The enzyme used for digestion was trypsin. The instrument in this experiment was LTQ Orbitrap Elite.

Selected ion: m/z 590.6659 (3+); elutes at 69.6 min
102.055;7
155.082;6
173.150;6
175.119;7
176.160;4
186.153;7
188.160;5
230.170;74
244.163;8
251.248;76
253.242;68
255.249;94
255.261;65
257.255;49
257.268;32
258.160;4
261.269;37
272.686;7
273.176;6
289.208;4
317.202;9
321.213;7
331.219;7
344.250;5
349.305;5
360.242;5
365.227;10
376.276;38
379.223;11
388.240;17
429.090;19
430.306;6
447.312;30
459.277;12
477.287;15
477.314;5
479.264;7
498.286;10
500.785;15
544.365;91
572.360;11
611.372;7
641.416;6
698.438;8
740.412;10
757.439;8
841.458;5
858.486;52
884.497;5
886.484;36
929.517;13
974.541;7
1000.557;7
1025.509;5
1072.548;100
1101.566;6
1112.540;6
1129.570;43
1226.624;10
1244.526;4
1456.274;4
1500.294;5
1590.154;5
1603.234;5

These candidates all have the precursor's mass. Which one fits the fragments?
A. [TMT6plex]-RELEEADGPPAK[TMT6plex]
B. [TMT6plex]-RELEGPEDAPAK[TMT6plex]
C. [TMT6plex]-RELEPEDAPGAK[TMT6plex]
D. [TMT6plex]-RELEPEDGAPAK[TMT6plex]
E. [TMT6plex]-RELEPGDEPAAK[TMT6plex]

Candidate A. Matched b and y fragment ions: 16 for A, 8 for B, 5 for C, 8 for D and 5 for E.

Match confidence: firm, 99%
Peak annotations:
m/z 1072.55: b7
m/z 544.37: y3
m/z 230.17: intact tag
m/z 858.49: a5
m/z 1129.57: b8
m/z 376.28: y1
m/z 886.48: b5
m/z 447.31: y2
m/z 379.22: b4++
m/z 740.41: b4-NH3
m/z 1226.62: b9
m/z 498.29: b2-NH3
m/z 698.44: y5
m/z 757.44: b4
m/z 611.37: b3-NH3
m/z 321.21: y4++
m/z 272.69: y3++
m/z 102.06: imm(E)
m/z 479.26: b6++
m/z 1101.57: a8
m/z 641.42: y4
m/z 1112.54: b8-NH3
m/z 884.50: y7
m/z 258.16: b2++